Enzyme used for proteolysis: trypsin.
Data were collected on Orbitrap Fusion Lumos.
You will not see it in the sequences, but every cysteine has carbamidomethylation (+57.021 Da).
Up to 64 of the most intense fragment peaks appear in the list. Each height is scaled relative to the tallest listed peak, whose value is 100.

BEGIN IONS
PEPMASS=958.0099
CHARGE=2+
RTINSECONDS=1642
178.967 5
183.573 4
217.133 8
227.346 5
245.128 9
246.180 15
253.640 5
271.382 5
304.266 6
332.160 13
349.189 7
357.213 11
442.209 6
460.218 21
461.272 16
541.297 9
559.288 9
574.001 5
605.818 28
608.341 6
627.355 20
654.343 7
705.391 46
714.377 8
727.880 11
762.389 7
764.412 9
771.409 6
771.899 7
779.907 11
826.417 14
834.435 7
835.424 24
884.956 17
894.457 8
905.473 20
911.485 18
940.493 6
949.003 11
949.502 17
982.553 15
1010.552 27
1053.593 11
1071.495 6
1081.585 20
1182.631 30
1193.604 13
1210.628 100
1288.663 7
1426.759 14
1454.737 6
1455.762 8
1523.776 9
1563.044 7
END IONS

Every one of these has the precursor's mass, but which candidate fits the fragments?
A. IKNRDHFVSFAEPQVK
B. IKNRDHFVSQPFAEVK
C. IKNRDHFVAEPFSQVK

Pick C, IKNRDHFVAEPFSQVK.

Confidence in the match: almost certain
Marked peaks: 217.133 is int(PF-CO) | 245.128 is int(PF) | 246.180 is y2 | 332.160 is int(PFS) | 357.213 is y3-NH3 | 460.218 is int(PFSQ) | 461.272 is y4 | 541.297 is b9++ | 559.288 is int(PFSQV) | 605.818 is b10++ | 608.341 is y5 | 627.355 is b5 | 654.343 is b11++ | 705.391 is y6 | 727.880 is b12++ | 762.389 is b13-H2O++ | 764.412 is b6 | 826.417 is b14-H2O++ | 834.435 is y7 | 835.424 is b14++ | 884.956 is b15++ | 894.457 is b7-NH3 | 905.473 is y8 | 911.485 is b7 | 949.003 is p-H2O++ | 949.502 is p-NH3++ | 982.553 is a8 | 1010.552 is b8 | 1053.593 is a9 | 1081.585 is b9 | 1182.631 is a10 | 1193.604 is b10-NH3 | 1210.628 is b10 | 1288.663 is y11 | 1426.759 is a12 | 1454.737 is b12 | 1523.776 is b13-H2O